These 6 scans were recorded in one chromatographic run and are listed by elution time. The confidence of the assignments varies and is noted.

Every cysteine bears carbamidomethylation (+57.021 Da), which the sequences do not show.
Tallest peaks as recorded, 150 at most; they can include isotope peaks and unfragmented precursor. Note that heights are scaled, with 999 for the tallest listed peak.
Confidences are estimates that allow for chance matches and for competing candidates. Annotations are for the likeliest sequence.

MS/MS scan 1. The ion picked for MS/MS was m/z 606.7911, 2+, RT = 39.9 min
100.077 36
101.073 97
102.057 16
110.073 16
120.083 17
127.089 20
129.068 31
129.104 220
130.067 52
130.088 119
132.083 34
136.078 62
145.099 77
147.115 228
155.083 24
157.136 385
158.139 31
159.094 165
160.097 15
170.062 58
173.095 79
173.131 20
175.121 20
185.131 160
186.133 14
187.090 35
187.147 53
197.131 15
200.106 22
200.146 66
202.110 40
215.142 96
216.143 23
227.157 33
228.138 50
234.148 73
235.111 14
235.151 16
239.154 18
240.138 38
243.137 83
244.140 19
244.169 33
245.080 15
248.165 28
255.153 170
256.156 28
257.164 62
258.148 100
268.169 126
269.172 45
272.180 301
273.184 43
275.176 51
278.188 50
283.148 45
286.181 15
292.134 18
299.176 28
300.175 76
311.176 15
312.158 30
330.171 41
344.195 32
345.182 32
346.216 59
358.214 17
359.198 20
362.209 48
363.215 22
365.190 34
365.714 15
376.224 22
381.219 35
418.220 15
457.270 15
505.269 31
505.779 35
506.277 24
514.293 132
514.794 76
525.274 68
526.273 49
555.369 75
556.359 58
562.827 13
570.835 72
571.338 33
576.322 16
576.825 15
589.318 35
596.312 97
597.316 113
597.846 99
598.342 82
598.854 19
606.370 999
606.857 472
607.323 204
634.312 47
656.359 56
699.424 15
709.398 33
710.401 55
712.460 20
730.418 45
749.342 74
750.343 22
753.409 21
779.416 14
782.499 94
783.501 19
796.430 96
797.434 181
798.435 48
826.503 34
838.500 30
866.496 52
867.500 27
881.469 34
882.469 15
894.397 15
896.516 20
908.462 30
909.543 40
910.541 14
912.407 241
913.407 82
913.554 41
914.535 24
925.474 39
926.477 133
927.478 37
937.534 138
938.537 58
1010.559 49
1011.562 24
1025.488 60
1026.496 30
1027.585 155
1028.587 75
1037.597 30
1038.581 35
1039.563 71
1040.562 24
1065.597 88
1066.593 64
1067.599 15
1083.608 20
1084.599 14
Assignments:
immonium Q 101.073
immonium E 102.057
y1-H2O 129.104
y1-NH3 130.088
immonium Y 136.078
y1 147.115
immonium W 159.094
immonium W isotope 160.097
y2 248.165
a2 272.180
a2 isotope 273.184
b2 300.175
y3-H2O 358.214
y3-NH3 359.198
y3 376.224
y4 505.269
y4 isotope 506.277
y5 634.312
y6 749.342
y6 isotope 750.343
y7-H2O 894.397
y7 912.407
y7 isotope 913.407
y8 1025.488
y8 isotope 1026.496
Likeliest peptide: WLYDEEQTK picked at isotope +1
Match confidence: high
Calculated mass: 1210.5506 Da
Explained intensity: 21%
Order taken from the database: none

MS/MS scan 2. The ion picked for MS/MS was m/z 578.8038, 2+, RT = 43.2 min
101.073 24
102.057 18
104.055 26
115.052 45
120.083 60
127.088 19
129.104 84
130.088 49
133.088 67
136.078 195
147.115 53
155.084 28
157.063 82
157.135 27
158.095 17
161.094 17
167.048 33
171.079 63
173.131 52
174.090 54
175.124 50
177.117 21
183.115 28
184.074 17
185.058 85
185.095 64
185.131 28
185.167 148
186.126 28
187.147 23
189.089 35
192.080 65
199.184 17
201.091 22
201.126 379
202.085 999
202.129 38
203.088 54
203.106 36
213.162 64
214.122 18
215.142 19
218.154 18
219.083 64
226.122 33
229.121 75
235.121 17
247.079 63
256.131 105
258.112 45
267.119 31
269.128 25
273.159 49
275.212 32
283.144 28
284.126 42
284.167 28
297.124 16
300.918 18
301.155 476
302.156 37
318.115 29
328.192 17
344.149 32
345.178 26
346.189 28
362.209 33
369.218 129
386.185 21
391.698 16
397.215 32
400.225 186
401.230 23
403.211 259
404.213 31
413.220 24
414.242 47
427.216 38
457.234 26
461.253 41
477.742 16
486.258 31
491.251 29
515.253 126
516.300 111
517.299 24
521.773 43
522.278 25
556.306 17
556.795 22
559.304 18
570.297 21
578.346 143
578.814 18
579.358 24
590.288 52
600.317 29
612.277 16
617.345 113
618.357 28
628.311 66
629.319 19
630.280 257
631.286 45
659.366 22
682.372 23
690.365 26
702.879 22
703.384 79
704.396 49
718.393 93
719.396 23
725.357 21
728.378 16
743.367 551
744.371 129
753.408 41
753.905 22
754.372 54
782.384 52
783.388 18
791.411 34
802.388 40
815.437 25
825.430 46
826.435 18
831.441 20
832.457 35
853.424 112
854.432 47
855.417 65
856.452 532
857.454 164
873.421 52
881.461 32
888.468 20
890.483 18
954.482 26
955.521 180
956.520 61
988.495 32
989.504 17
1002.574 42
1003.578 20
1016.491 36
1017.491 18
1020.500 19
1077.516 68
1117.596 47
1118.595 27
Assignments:
y1-H2O 129.104
y1-NH3 130.088
y1 147.115
a2 174.090
b2-H2O 184.074
b2-NH3 185.058
int. VL-CO 185.167
y2-H2O 186.126
int. LD-CO 201.126
b2 202.085
int. LD-CO isotope 202.129
b2 isotope 203.088
int. VL 213.162
int. NV 214.122
int. LD 229.121
a3 273.159
b3-H2O 283.144
b3-NH3 284.126
b3 301.155
b3 isotope 302.156
int. LDD 344.149
b4-NH3 397.215
y4 400.225
y4 isotope 401.230
b4 414.242
int. LLDD 457.234
y5 515.253
y6-H2O 612.277
y6 630.280
y6 isotope 631.286
y7-H2O 725.357
y7 743.367
y7 isotope 744.371
b8 856.452
b8 isotope 857.454
y9 955.521
y9 isotope 956.520
Likeliest peptide: SNVLLDDVN(-nh3)GK
Match confidence: low

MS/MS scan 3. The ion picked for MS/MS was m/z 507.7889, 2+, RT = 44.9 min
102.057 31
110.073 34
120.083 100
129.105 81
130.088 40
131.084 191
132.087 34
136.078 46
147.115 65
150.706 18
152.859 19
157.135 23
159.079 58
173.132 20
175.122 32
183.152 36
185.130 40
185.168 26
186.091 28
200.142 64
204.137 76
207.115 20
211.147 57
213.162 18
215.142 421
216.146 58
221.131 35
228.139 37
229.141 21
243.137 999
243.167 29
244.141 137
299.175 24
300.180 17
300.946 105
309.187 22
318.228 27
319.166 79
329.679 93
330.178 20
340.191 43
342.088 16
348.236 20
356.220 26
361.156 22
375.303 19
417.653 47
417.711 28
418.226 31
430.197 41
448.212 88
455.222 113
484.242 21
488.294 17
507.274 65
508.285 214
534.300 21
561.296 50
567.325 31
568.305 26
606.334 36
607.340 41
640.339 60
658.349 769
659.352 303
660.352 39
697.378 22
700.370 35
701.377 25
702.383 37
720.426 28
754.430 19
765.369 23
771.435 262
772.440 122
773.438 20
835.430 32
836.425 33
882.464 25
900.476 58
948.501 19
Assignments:
immonium E 102.057
y1-H2O 129.105
y1-NH3 130.088
y1 147.115
int. IP-CO 183.152
y2 204.137
int. IP 211.147
a2 215.142
a2 isotope 216.146
b2 243.137
b2 isotope 244.141
y3 319.166
y6 2+ 329.679
y6 2+ isotope 330.178
int. EIP 340.191
b3 356.220
y4-H2O 430.197
y4 448.212
int. PLED 455.222
y5 561.296
y6-H2O 640.339
y6 658.349
y6 isotope 659.352
y6 2nd isotope 660.352
y7 771.435
y7 isotope 772.440
y7 2nd isotope 773.438
y8-H2O 882.464
y8 900.476
Likeliest peptide: IEIPLEDGK picked at isotope +1
Match confidence: high
Calculated mass: 1012.5441 Da
Explained intensity: 68%
Order taken from the database: none

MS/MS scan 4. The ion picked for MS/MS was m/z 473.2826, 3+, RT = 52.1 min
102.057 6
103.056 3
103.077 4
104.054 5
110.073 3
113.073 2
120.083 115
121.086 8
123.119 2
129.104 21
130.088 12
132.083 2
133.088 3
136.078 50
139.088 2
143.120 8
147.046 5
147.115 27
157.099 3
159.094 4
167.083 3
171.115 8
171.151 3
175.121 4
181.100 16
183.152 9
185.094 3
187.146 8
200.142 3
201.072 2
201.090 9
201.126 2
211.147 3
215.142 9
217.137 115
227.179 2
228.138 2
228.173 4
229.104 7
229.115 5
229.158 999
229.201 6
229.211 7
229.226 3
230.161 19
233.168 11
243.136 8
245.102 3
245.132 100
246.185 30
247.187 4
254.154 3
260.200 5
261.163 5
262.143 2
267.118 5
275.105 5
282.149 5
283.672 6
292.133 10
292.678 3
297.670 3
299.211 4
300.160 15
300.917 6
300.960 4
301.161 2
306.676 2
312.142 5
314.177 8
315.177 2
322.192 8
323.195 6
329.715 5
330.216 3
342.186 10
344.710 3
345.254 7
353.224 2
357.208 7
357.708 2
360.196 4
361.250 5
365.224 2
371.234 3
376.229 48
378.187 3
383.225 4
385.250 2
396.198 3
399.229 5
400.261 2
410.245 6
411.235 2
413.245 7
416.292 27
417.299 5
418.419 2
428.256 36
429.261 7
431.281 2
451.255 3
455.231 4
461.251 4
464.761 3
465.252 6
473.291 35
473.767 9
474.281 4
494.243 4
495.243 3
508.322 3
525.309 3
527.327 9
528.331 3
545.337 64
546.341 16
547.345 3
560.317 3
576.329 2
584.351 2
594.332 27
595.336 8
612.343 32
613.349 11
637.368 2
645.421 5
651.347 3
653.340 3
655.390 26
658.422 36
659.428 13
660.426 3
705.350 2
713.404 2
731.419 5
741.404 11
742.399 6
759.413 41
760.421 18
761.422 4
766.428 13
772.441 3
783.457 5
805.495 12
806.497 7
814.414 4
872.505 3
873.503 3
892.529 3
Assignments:
immonium E 102.057
immonium F 120.083
immonium F isotope 121.086
y1-H2O 129.104
y1-NH3 130.088
int. GL-CO 143.120
y1 147.115
int. PS-CO 157.099
int. PS-H2O 167.083
int. GL 171.115
int. PS 185.094
int. EA 201.090
int. LE-CO 215.142
y2-H2O 228.173
y2-NH3 229.158
int. FI-CO 233.168
int. LE 243.136
y2 246.185
y2 isotope 247.187
b5-H2O 2+ 254.154
int. FI 261.163
int. GLE-H2O 282.149
b6-H2O 2+ 297.670
b3 299.211
int. GLE 300.160
int. GLE isotope 301.161
b6 2+ 306.676
int. IEA 314.177
int. IEA isotope 315.177
y6 2+ 329.715
y6 2+ isotope 330.216
y3 345.254
int. EAVV 399.229
a4 400.261
b4-H2O 410.245
int. IEAV 413.245
y4 416.292
y4 isotope 417.299
b4 428.256
b4 isotope 429.261
b5 525.309
y5-H2O 527.327
y5-H2O isotope 528.331
y5 545.337
y5 isotope 546.341
y5 2nd isotope 547.345
a6 584.351
b6-H2O 594.332
b6-H2O isotope 595.336
b6 612.343
b6 isotope 613.349
y6 658.422
y6 isotope 659.428
y6 2nd isotope 660.426
a7 731.419
b7-H2O 741.404
b7 759.413
b7 isotope 760.421
b7 2nd isotope 761.422
y7 805.495
y7 isotope 806.497
b8 872.505
b8 isotope 873.503
y8 892.529
Likeliest peptide: KGLEPSFIEAVVK picked at isotope +1
Match confidence: high
Calculated mass: 1415.8024 Da
Explained intensity: 71%
Order taken from the database: K1-L3

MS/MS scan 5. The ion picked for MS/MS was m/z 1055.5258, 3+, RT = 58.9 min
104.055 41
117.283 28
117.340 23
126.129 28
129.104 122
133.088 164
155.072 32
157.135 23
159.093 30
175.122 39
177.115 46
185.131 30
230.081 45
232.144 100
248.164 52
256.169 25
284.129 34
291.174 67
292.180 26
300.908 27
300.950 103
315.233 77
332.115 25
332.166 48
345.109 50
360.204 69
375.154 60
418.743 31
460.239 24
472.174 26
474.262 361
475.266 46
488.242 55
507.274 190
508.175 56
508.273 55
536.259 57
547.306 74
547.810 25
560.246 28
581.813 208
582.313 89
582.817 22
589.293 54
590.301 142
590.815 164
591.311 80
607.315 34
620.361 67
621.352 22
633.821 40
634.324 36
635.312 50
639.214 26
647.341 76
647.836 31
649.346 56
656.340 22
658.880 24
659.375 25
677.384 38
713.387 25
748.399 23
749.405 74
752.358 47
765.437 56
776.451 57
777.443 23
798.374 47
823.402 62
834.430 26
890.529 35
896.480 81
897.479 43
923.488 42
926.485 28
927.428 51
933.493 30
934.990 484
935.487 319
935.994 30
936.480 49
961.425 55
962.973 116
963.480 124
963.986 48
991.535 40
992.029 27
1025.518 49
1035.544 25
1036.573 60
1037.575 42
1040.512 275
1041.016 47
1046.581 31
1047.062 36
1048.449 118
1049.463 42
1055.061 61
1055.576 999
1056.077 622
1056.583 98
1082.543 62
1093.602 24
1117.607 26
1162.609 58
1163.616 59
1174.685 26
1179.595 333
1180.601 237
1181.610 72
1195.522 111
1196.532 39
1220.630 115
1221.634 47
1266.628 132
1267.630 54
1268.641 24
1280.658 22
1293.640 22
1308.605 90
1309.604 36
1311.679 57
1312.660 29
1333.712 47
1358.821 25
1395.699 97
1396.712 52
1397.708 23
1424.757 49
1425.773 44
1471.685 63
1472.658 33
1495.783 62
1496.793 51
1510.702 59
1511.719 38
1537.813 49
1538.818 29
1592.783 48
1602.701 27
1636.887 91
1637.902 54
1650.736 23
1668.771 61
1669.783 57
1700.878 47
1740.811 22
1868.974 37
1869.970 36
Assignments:
immonium M 104.055
a2 157.135
y1 175.122
b2 185.131
y2 232.144
b3 256.169
int. PGE 284.129
int. DES 332.115
int. SML 332.166
y3 360.204
y4 507.274
y4 isotope 508.273
b12 2+ 547.306
b12 2+ isotope 547.810
int. PGEFE 560.246
b13-H2O 2+ 581.813
b13-H2O 2+ isotope 582.313
b13-H2O 2+ 2nd isotope 582.817
y10 2+ 590.301
b13 2+ 590.815
b13 2+ isotope 591.311
y5 620.361
y11 2+ 633.821
y11 2+ isotope 634.324
b14-H2O 2+ 647.341
b14 2+ 656.340
b8-H2O 659.375
b8 677.384
b16 2+ 748.399
y6 749.405
b9 776.451
y7 896.480
y7 isotope 897.479
b10 923.488
y8 1025.518
b11 1036.573
b11 isotope 1037.575
y9 1082.543
b12 1093.602
b13-H2O 1162.609
b13-H2O isotope 1163.616
y10 1179.595
y10 isotope 1180.601
y10 2nd isotope 1181.610
y11 1266.628
y11 isotope 1267.630
y11 2nd isotope 1268.641
y24 2+ 1293.640
b14 1311.679
b15 1424.757
b16 1495.783
b16 isotope 1496.793
y13 1510.702
y15 1668.771
y15 isotope 1669.783
Likeliest peptide: ALAAGGHVVM(ox)LGSMLAGTDESPGEFEIFQGR picked at isotope +1
Match confidence: high
Calculated mass: 3162.5114 Da
Explained intensity: 34%
Order taken from the database: A1-L2, A4-H7, G17-T18, D19-E20

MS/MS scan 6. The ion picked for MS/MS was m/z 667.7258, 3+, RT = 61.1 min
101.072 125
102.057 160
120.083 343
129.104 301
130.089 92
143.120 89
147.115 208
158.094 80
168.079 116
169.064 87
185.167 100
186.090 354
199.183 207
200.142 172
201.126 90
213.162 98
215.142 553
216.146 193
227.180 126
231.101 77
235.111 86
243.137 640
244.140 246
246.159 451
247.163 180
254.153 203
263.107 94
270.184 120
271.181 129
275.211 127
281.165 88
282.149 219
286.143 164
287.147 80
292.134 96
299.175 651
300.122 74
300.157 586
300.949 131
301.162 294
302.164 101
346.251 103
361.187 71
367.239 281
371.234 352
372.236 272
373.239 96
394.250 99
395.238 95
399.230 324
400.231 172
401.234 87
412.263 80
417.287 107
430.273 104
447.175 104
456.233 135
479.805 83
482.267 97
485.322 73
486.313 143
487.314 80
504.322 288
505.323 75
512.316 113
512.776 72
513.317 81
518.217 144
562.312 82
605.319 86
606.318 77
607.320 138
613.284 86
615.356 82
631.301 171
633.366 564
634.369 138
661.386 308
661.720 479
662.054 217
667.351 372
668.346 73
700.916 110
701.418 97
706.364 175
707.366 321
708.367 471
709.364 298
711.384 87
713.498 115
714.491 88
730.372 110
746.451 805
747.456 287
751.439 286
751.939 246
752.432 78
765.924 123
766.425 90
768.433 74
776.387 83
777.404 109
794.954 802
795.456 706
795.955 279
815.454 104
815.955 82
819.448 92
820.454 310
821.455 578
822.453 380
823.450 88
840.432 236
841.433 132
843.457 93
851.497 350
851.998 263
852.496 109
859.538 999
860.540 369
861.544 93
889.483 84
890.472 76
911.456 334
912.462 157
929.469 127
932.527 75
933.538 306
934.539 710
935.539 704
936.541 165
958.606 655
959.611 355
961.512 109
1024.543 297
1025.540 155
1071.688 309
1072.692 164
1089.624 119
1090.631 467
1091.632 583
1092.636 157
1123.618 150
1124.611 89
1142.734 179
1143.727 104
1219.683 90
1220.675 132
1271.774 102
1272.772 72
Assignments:
a1 101.072
immonium E 102.057
y1-H2O 129.104
y1-NH3 130.089
y1 147.115
a2 158.094
b2-H2O 168.079
b2-NH3 169.064
int. LV-CO 185.167
b2 186.090
int. II-CO 199.183
int. AK 200.142
int. IS 201.126
int. LV 213.162
int. LE-CO 215.142
int. LE-CO isotope 216.146
int. II 227.180
int. TE 231.101
int. LE 243.137
int. LE isotope 244.140
a3 271.181
y2 275.211
b3-H2O 281.165
b3-NH3 282.149
b3 299.175
y3 346.251
int. GIIS 371.234
b4-H2O 394.250
b4-NH3 395.238
b4 412.263
y4 417.287
y8 2+ 430.273
int. STEE 447.175
y9 2+ 479.805
b5-NH3 482.267
y5-H2O 486.313
y5-H2O isotope 487.314
y5 504.322
y5 isotope 505.323
y6-H2O 615.356
y6 633.366
y6 isotope 634.369
prec-H2O 3+ 661.386
prec-NH3 3+ 661.720
prec-NH3 3+ isotope 662.054
y13 2+ 700.916
y13 2+ isotope 701.418
b7-H2O 711.384
y7 746.451
y7 isotope 747.456
y14 2+ 751.439
y14 2+ isotope 751.939
y15 2+ 794.954
y15 2+ isotope 795.456
y15 2+ 2nd isotope 795.955
y16 2+ 851.497
y16 2+ isotope 851.998
y16 2+ 2nd isotope 852.496
y8 859.538
y8 isotope 860.540
y8 2nd isotope 861.544
b9-H2O 911.456
b9-H2O isotope 912.462
b9 929.469
y9 958.606
y9 isotope 959.611
b10-H2O 1024.543
b10-H2O isotope 1025.540
y10 1071.688
y10 isotope 1072.692
b11-H2O 1123.618
y11 1142.734
y11 isotope 1143.727
y12 1271.774
y12 isotope 1272.772
Likeliest peptide: QGIISTEEALVLLESAAKK picked at isotope +1
Match confidence: high
Calculated mass: 1999.1201 Da
Explained intensity: 56%
Order taken from the database: Q1-G2

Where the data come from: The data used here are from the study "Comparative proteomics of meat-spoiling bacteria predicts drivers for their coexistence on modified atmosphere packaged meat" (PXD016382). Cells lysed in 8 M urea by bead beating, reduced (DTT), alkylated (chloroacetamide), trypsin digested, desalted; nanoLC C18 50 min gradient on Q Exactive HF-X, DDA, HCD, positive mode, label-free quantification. The sample: material: bacterial cells; medium: meat simulation medium; time: exponential growth phase. Enzyme: trypsin. Fragmentation by HCD; spectra measured on Q Exactive HF-X.